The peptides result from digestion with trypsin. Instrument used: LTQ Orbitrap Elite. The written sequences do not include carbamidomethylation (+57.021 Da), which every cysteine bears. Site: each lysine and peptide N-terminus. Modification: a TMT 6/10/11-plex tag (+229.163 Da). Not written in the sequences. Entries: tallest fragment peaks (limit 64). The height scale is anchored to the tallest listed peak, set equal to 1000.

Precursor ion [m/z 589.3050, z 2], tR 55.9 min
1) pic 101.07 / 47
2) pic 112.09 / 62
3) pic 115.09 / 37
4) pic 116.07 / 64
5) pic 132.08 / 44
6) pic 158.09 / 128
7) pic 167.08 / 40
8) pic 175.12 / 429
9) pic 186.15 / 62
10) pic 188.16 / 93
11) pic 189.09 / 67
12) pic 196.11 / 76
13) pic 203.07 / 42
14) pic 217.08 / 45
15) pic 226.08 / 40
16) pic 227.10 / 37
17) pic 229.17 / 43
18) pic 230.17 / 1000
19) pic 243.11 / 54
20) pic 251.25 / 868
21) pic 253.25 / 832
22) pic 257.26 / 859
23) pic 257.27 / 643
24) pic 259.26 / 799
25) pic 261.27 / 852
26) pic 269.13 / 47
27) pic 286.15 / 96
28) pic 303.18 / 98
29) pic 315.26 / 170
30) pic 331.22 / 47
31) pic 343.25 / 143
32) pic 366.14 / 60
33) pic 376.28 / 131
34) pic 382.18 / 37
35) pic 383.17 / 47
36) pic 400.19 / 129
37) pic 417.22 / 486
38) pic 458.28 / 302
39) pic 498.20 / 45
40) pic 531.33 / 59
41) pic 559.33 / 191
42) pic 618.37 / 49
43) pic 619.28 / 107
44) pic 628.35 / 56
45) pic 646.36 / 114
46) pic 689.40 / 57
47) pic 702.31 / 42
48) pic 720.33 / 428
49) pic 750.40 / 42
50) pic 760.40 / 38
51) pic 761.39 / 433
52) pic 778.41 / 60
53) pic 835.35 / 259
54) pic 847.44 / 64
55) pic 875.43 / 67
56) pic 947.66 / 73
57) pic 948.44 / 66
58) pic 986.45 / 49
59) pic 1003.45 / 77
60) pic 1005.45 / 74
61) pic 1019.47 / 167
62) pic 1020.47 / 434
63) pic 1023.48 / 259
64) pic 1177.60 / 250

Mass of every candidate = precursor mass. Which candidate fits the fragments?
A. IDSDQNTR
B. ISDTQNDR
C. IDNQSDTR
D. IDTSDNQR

IDTSDNQR, labeled D.

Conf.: 99%
Annotation: 230.17 = tag ion; 417.22 = y_3; 761.39 = b_5; 175.12 = y_1; 720.33 = y_6; 458.28 = b_2; 835.35 = y_7; 1177.60 = precursor; 559.33 = b_3; 315.26 = a_1; 343.25 = b_1; 400.19 = y_3-17; 158.09 = y_1-17; 646.36 = b_4; 619.28 = y_5; 303.18 = y_2; 286.15 = y_2-17; 875.43 = b_6; 847.44 = a_6; 112.09 = Imm-R-17; 531.33 = a_3; 628.35 = b_4-18; 618.37 = a_4; 101.07 = Imm-Q; 702.31 = y_6-18